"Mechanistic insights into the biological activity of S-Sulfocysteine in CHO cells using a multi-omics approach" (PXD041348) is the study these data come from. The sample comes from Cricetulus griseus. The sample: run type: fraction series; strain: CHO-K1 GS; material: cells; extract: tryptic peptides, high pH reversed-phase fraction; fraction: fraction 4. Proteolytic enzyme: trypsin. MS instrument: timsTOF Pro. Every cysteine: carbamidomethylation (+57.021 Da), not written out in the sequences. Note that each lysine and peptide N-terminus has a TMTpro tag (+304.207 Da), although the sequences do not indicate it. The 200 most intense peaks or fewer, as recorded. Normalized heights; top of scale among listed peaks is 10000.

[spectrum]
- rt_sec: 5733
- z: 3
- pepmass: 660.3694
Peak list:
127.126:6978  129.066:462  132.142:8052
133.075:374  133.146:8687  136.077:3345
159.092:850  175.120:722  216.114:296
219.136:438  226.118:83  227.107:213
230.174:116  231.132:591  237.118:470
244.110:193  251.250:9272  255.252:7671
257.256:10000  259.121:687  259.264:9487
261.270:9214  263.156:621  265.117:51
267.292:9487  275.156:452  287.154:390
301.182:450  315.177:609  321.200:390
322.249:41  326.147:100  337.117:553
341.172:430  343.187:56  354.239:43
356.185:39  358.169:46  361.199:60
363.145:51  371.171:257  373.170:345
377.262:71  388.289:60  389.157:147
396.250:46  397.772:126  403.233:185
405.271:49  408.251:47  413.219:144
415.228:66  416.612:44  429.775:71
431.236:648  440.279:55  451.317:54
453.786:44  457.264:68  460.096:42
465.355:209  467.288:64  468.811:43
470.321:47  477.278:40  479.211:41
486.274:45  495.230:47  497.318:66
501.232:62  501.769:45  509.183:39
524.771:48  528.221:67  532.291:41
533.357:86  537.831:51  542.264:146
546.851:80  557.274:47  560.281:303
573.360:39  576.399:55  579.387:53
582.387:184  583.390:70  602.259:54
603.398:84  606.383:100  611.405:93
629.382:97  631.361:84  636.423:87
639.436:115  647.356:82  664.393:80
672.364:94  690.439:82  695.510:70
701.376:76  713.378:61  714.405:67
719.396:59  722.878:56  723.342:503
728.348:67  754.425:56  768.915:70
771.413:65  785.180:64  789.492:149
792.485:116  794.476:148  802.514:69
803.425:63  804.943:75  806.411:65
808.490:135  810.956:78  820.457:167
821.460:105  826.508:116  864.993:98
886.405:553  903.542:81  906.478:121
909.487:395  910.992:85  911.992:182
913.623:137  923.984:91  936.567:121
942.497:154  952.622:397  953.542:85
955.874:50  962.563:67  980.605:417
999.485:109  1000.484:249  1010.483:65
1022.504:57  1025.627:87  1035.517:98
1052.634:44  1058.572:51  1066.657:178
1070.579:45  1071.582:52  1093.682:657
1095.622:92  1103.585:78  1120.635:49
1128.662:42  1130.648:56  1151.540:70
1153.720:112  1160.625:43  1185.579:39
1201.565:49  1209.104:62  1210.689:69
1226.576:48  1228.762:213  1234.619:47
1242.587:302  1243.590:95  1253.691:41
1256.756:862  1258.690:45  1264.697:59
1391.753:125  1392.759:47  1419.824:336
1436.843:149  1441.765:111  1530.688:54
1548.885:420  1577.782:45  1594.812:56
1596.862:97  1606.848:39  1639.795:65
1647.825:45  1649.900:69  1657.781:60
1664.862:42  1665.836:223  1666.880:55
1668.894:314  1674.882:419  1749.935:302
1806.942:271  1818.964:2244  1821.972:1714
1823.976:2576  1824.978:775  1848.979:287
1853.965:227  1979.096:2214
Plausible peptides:
* KGWLYYEAGQR (0.90)
Modified residues: only the fixed ones; Chemical formula: C80[13C]14H141N19[15N]4O23; Bonds covered: 8 of 10; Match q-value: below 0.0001; Observed mass: 1978.086 Da; Residues whose order the peaks leave open: A8-Q10
Explained peaks:
reporter ion	127.126
reporter ion	132.142
reporter ion	133.146
Imm-Y	136.077
Imm-W	159.092
y1	175.120
b2^2	397.772
y4	431.236
y5-H2O	542.264
y5	560.281
y6	723.342
y7	886.405
a3	952.622
b3	980.605
y8	999.485
b4	1093.682
y9	1185.579
a5	1228.762
y10	1242.587
y10 13C	1243.590
b5	1256.756
b6	1419.824
b7	1548.885
parent	1979.096